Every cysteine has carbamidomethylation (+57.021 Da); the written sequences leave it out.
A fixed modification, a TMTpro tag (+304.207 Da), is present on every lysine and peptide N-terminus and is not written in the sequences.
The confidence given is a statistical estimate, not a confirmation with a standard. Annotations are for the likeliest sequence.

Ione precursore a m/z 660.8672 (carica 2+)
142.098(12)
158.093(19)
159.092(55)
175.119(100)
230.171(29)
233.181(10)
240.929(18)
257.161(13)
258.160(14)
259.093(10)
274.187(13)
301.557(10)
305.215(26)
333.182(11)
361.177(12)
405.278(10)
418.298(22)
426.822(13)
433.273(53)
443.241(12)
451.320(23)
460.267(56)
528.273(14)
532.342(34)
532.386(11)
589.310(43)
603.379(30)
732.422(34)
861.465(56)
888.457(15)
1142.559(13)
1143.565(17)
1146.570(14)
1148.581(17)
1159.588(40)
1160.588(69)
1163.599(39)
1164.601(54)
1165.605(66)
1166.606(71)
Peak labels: y1 +R at 175.119 | y2 +V at 274.187 | y3 +W at 460.267 | y4 +E at 589.310 | y7 +VAE at 888.457 | b1 +Q at 433.273 | b2 +V at 532.342 | b3 +A at 603.379 | b4 +E at 732.422 | b5 +E at 861.465 | y1-17 at 158.093 | y2-17 at 257.161 | y3-17 at 443.241 | a1 at 405.278 | EE internal at 259.093 | imm. W at 159.092 | tag ion at 305.215
Proposed peptide: QVAEEWVR
Chance of being right: 0.99
Close rivals: none found
Elemental formula: C53[13C]7H94N14[15N]2O17 | Theoretical neutral mass: 1319.7158 Da | Error: +3.0 ppm | Bond coverage: 7 of 7 | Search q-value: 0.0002 | Observed mass: 1319.720 Da

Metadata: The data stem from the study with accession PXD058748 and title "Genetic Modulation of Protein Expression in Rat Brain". The sample analysed here came from Rattus norvegicus. The sample: material: whole brain. The protease used was trypsin. Precursors were fragmented using HCD; instrument: Orbitrap Fusion.